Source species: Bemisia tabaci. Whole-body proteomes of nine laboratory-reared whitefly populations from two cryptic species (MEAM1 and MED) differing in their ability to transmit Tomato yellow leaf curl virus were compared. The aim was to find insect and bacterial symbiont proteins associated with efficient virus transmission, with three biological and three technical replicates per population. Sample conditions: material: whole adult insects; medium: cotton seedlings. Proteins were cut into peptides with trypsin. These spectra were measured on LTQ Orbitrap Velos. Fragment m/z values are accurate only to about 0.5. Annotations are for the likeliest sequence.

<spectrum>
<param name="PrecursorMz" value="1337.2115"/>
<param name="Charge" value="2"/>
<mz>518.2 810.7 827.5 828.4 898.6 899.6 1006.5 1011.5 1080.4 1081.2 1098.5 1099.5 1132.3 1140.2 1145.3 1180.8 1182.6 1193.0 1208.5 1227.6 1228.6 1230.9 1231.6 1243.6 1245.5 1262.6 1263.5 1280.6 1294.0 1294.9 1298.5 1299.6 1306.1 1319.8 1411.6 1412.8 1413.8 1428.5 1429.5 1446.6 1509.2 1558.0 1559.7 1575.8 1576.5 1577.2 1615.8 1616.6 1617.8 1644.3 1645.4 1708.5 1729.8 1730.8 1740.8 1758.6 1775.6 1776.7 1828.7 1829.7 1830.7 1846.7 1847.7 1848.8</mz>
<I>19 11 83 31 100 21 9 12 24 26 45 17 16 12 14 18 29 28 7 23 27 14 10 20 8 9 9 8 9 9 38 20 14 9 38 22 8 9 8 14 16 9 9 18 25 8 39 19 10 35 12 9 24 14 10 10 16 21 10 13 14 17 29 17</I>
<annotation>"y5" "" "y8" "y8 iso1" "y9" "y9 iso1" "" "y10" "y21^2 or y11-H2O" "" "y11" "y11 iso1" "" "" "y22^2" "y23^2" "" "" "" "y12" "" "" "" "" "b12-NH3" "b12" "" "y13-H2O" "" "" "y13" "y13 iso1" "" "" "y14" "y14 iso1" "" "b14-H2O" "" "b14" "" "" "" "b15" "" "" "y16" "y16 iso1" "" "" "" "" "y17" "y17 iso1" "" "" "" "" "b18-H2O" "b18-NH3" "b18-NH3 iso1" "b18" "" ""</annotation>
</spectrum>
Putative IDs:
  VLTAEGPEFNGFLAESIAPLVAATQK - 0.99
Molecular formula: C122H193N29O38
Precursor error: +0.9 ppm
Share of listed intensity explained: 59%
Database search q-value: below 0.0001
Protein's organism: Bemisia tabaci